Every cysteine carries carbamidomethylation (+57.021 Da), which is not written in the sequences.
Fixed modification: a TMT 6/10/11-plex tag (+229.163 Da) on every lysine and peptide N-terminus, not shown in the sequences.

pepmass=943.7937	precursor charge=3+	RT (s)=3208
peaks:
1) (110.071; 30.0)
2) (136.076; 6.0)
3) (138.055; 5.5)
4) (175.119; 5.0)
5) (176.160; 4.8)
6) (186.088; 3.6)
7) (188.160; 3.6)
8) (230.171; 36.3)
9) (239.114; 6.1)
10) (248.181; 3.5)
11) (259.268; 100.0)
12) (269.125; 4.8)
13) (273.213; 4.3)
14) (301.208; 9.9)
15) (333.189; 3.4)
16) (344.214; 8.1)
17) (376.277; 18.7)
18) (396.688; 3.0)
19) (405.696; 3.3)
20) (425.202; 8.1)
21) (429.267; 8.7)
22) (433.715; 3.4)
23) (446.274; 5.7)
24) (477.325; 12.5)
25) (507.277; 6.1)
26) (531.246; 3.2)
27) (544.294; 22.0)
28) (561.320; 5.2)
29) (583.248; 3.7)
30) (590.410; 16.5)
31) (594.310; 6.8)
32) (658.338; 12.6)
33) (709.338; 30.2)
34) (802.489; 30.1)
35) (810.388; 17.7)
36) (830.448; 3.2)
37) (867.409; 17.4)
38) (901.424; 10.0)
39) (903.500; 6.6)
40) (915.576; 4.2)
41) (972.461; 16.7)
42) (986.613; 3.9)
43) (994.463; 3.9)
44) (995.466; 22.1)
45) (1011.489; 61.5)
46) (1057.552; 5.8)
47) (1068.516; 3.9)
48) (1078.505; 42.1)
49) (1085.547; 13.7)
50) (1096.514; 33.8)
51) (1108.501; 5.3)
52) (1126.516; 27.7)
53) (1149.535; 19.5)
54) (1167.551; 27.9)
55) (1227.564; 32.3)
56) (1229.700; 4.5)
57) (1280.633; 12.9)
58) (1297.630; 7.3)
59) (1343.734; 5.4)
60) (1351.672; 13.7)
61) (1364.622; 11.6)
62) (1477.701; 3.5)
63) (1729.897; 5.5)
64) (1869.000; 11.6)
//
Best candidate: NYSDTGQTAIAIHTN[Deamidated]GGSSYNLGTR at M+1 90%
Modified residues: deamidation on N15 | Backbone bonds with an ion: 18 of 24 | Neutral mass: 2828.359 Da (M+1 peak) | Order taken from the database: G16-N21, G23-T24
Ions assigned: {"y10": 1011.489, "b8-H2O": 1078.505, "tag ion": 230.171, "b8": 1096.514, "y12": 1227.564, "b4": 709.338, "H immonium": 110.071, "b9": 1167.551, "y11": 1126.516, "b7": 995.466, "b9-H2O": 1149.535, "b5": 810.388, "b6": 867.409, "b11": 1351.672, "b10": 1280.633, "y13": 1364.622, "b1": 344.214, "b3": 594.310, "b2": 507.277, "int(HT)": 239.114, "Y immonium": 136.076, "y4": 446.274, "y11-H2O": 1108.501, "y1": 175.119, "y10-NH3": 994.463, "a8": 1068.516, "int(GQ)": 186.088, "y14": 1477.701, "y3": 333.189}

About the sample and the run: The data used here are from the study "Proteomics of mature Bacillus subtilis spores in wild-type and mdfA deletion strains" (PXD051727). In terms of species, the sample is from Bacillus subtilis PY79. The sample: strain: PY79; material: mature spores; extract: high pH reversed-phase peptide fraction; fraction: 3. For digestion, trypsin was used. The mass spectrometer used for acquisition was Orbitrap Fusion.